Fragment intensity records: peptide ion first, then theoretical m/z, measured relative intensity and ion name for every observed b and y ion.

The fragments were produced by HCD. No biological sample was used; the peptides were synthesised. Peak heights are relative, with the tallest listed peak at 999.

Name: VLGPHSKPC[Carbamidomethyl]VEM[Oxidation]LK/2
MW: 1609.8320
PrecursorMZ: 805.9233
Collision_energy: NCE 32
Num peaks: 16
147.113 256 y1
260.197 322 y2
407.232 351 y3
504.293 385 b5
591.325 424 b6
602.811 287 b11++
671.336 293 y11++
676.328 549 b12++
699.847 999 y12++
719.420 754 b7
756.389 472 y13++
892.427 978 y7
1020.522 346 y8
1075.572 354 b10
1107.554 492 y9
1204.614 296 b11

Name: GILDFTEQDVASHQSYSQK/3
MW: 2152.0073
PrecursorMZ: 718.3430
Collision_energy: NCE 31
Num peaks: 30
147.113 236 y1
171.113 554 b2
275.171 106 y2
284.197 212 b3
362.203 257 y3
399.224 420 b4
439.212 84 y7++
482.728 94 y8++
518.246 79 y9++
525.267 101 y4
546.292 53 b5
567.781 153 y10++
612.299 275 y5
625.294 121 y11++
647.340 41 b6
689.323 303 y12++
740.357 242 y6
753.845 533 y13++
804.368 993 y14++
877.416 271 y7
877.903 813 y15++
935.416 999 y16++
964.448 387 y8
991.958 145 y17++
1019.468 68 b9
1035.485 440 y9
1134.554 165 y10
1249.581 183 y11
1377.639 85 y12
1506.682 37 y13

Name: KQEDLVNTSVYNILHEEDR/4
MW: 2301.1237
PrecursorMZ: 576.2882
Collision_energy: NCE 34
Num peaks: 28
175.119 282 y1
257.161 44 b2
290.146 180 y2
343.149 164 y5++
357.195 21 b6++
386.203 82 b3
399.691 99 y6++
414.217 20 b7++
419.188 122 y3
456.233 129 y7++
464.740 46 b8++
501.230 331 b4
513.254 255 y8++
548.231 328 y4
594.786 769 y9++
614.314 999 b5
644.320 351 y10++
685.290 733 y5
687.836 326 y11++
713.383 405 b6
738.360 171 y12++
795.381 100 y13++
798.374 658 y6
827.426 128 b7
911.458 186 y7
1025.501 218 y8
1188.564 173 y9
1374.665 19 y11

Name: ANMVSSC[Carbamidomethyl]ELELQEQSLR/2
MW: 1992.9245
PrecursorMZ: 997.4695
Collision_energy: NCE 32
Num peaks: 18
175.119 115 y1
186.087 875 b2
288.203 58 y2
317.128 733 b3
375.235 148 y3
416.196 109 b4
503.228 30 b5
503.294 162 y4
632.336 225 y5
760.395 325 y6
873.479 458 y7
1002.521 474 y8
1115.605 334 y9
1244.648 260 y10
1404.679 265 y11
1491.711 384 y12
1578.743 999 y13
1677.811 150 y14

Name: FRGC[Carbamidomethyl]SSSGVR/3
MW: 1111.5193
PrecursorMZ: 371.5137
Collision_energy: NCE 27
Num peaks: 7
175.119 693 y1
274.187 137 y2
331.209 499 y3
418.241 999 y4
505.273 379 y5
521.229 315 b4
608.261 192 b5

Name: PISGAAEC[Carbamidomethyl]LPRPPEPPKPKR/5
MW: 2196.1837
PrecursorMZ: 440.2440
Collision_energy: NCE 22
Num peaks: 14
175.119 40 y1
211.144 36 b2
355.198 86 b4
361.737 201 y6++
426.235 235 b5
433.595 999 y11+++
471.289 248 y12+++
497.272 183 b6
524.633 454 y13+++
567.647 103 y14+++
591.326 57 y15+++
626.314 66 b7
649.888 202 y11++
786.345 60 b8

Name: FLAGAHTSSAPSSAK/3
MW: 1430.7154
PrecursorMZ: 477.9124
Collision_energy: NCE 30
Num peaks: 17
147.113 103 y1
218.150 29 y2
245.137 23 y5++
261.160 160 b2
305.182 32 y3
392.214 21 y4
472.235 95 b10++
486.741 156 y10++
489.267 78 y5
522.259 24 y11++
550.770 142 y12++
560.304 29 y6
586.289 999 y13++
642.831 215 y14++
647.336 72 y7
734.368 74 y8
835.416 93 y9

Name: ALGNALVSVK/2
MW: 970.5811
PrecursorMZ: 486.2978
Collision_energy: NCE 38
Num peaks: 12
147.113 381 y1
185.128 594 b2
242.150 72 b3
246.181 187 y2
333.213 868 y3
356.193 449 b4
432.282 559 y4
545.366 287 y5
616.403 262 y6
730.446 170 y7
787.467 999 y8
900.551 38 y9

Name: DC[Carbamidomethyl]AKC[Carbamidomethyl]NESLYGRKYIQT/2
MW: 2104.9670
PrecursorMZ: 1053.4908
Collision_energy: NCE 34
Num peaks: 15
120.066 31 y1
248.124 90 y2
276.065 999 b2
347.102 282 b3
475.197 76 b4
635.228 188 b5
652.366 88 y5
749.271 52 b6
791.859 42 b13++
808.468 66 y6
865.489 256 y7
873.390 51 b14++
880.443 45 y14++
929.932 49 b15++
1028.552 250 y8

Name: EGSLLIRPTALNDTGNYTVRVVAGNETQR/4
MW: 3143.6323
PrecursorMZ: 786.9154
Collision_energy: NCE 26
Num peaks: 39
175.119 57 y1
187.071 55 b2
274.103 149 b3
387.187 72 b4
388.188 22 y7++
404.225 40 y3
500.271 65 b5
519.801 48 b10++
533.268 23 y4
565.307 35 y10++
576.343 20 b11++
614.841 38 y11++
665.365 200 y12++
703.022 21 y19+++
704.332 110 y6
746.897 252 y13++
775.369 171 y7
792.735 80 y22+++
803.918 198 y14++
832.429 829 y15++
844.769 443 y23+++
871.465 75 b25+++
874.438 78 y8
882.463 999 y24+++
882.953 431 y16++
908.465 28 b17++
914.479 158 b26+++
920.158 690 y25+++
940.466 488 y17++
957.853 209 y26+++
986.863 125 y27+++
997.488 625 y18++
1005.871 110 y28+++
1038.594 99 b10
1054.030 37 y19++
1089.549 49 y20++
1151.678 80 b11
1188.599 55 y22++
1266.649 26 y23++

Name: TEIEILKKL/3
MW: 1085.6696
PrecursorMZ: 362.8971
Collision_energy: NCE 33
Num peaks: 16
132.102 125 y1
231.098 470 b2
251.192 43 y4++
260.197 999 y2
307.734 84 y5++
344.182 98 b3
372.255 106 y6++
388.292 813 y3
428.797 109 y7++
473.224 54 b4
478.295 7 b8++
493.318 15 y8++
501.376 511 y4
614.460 321 y5
743.503 425 y6
856.587 13 y7

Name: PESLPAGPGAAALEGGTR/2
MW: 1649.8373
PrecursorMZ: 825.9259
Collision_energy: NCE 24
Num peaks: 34
175.119 16 y1
227.103 142 b2
276.167 5 y2
314.135 295 b3
333.188 8 y3
390.210 67 y4
427.219 489 b4
500.265 10 y11++
519.252 38 y5
524.271 44 b5
528.775 22 y12++
595.309 68 b6
612.820 599 y14++
632.336 33 y6
652.330 77 b7
669.362 103 y15++
703.373 46 y7
712.878 41 y16++
774.410 62 y8
777.400 11 y17++
806.404 6 b9
845.448 24 y9
877.441 29 b10
902.469 18 y10
948.479 19 b11
999.522 213 y11
1019.516 10 b12
1056.543 164 y12
1127.580 63 y13
1132.600 15 b13
1224.633 999 y14
1261.642 20 b14
1337.717 21 y15
1424.749 49 y16

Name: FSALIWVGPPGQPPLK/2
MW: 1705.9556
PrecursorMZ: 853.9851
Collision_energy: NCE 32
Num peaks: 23
147.113 13 y1
235.108 27 b2
260.197 11 y2
306.145 242 b3
357.250 72 y3
417.248 15 y8++
419.229 283 b4
445.758 4 y9++
454.302 999 y4
532.313 89 b5
582.361 18 y5
639.382 34 y6
718.392 81 b6
736.435 98 y7
817.461 72 b7
833.488 607 y8
874.482 35 b8
890.509 978 y9
971.535 4 b9
989.578 337 y10
1175.657 457 y11
1288.741 96 y12
1401.825 9 y13